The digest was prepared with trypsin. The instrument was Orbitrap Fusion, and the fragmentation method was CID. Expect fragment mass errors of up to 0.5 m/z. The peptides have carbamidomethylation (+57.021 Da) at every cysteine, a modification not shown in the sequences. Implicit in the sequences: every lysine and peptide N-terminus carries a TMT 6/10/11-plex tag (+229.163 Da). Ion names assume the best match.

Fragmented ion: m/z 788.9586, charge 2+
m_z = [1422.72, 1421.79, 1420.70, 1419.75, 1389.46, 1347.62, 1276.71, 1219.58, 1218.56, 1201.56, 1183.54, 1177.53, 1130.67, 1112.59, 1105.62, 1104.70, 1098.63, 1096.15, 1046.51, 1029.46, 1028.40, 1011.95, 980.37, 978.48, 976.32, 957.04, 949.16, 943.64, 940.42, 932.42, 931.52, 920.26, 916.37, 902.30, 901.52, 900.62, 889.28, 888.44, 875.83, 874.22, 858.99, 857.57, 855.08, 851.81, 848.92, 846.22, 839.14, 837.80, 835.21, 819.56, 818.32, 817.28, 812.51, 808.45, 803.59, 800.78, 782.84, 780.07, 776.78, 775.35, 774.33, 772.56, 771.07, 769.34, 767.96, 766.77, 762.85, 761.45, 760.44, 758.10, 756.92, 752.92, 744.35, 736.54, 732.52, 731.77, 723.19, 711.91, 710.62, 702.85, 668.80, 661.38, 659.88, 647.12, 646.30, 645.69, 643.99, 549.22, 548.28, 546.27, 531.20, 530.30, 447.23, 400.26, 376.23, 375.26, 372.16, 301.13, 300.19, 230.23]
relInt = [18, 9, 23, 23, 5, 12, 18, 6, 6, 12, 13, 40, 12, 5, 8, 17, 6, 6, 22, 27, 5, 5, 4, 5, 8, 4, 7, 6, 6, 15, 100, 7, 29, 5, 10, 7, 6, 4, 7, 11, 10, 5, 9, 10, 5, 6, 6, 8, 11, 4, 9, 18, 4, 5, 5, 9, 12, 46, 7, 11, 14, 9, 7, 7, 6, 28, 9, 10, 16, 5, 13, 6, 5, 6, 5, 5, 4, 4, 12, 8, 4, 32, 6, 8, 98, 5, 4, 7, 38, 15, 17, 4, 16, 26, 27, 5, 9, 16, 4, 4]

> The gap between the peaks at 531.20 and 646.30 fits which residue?
Taking the difference yields 115.10, in agreement with aspartate (D), residue mass 115.03.

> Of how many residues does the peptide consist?
11 amino acid residues.

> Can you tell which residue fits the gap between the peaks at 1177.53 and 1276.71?
The spacing comes out at 99.18. That corresponds to valine (V), residue mass 99.07.

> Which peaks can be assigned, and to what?
ion	m/z
y1+	376.23
y2+	447.23
y3+	548.28
y4+	661.38
y5+	760.44
y7+	931.52
y8+	1046.51
y9+	1177.53
y10+	1276.71
b1+	301.13
b2+	400.26
b3+	531.20
b4+	646.30
b6+	817.28
b7+	916.37
b8+	1029.46
b9+	1130.67
b10+	1201.56
y3-H2O+	530.30
b9-H2O+	1112.59
b10-H2O+	1183.54
a2+	372.16
a7+	888.44
prec-H2O++	780.07
y3+ isotope	549.22
b4+ isotope	647.12
y5+ isotope	761.45
b6+ isotope	818.32
y7+ isotope	932.42

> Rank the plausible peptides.
AVMDGNVITAK
ID confidence: 99%

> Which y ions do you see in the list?
y1, y2, y3, y4, y5, y7, y8, y9 and y10.

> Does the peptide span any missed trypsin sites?
There are none.

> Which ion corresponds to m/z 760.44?
m/z 760.44 corresponds to y5+, i.e. the last 5 residues (VITAK), charge 1+.